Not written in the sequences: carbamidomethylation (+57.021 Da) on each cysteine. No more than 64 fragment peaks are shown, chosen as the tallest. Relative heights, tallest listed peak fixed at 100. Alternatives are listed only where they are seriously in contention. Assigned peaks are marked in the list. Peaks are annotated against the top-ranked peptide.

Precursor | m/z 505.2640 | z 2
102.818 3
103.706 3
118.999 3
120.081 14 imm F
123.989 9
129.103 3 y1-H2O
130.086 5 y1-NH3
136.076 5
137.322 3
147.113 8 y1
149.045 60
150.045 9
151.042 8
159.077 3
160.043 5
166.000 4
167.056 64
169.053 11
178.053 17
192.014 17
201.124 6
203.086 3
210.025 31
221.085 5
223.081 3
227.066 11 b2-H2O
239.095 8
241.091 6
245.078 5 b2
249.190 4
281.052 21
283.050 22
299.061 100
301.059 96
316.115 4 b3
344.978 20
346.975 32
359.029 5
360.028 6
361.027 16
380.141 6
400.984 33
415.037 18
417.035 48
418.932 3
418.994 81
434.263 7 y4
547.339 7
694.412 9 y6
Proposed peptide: (ac)-SDAFLSSIK [90%]
Monoisotopic mass: 1008.5128 Da
Precursor error: +0.7 ppm
Measured neutral mass: 1008.513 Da

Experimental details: Cleaved with trypsin. The mass spectrometer used for acquisition was Orbitrap Fusion. Where isotope peaks gave a fragment's charge, it was converted to its singly charged m/z.